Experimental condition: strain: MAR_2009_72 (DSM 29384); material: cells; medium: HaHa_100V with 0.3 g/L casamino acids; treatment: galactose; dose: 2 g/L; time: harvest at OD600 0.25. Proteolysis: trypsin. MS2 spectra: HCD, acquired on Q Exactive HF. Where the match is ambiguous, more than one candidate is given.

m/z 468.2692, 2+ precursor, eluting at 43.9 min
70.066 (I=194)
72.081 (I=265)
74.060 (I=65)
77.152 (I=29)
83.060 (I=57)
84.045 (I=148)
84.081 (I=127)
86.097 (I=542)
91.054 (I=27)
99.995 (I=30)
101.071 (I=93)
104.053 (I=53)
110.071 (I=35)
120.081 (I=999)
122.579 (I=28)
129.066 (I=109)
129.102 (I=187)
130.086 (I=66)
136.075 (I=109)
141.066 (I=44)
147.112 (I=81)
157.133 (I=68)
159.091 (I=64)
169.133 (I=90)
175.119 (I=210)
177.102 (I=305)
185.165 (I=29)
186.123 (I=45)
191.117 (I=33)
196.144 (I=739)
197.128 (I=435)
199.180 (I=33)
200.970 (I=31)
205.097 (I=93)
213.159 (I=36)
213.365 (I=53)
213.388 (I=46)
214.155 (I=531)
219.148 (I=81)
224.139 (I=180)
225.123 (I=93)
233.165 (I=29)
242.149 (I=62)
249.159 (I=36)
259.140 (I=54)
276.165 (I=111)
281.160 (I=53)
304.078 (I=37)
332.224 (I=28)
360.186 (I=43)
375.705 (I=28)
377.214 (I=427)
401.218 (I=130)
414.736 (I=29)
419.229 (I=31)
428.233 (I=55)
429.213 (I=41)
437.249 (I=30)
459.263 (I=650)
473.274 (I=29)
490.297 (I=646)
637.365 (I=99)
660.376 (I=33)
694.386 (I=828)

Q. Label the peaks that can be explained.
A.
175.119  y1
276.165  y2
377.214  y3
490.297  y4
637.365  y5
694.386  y6
242.149  b2
660.376  b6
259.140  y2-NH3
360.186  y3-NH3
473.274  y4-NH3
224.139  b2-H2O
225.123  b2-NH3
281.160  b3-H2O
428.233  b4-H2O
429.213  b4-NH3
101.071  a1
214.155  a2
459.263  parent-H2O++
177.102  int. GF-CO
205.097  int. GF
419.229  int. GFLT
74.060  imm(T)
84.045  imm(Q-NH3)
86.097  imm(L/I)
120.081  imm(F)

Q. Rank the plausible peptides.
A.
#1 QIGFLTTR: 99%

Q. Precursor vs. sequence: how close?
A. The theoretical value, m/z 468.2691, yields a relative error of +0.2 ppm.

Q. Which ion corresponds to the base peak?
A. m/z 120.081, ion imm(F), the immonium ion of phenylalanine.

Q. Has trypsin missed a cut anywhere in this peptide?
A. None.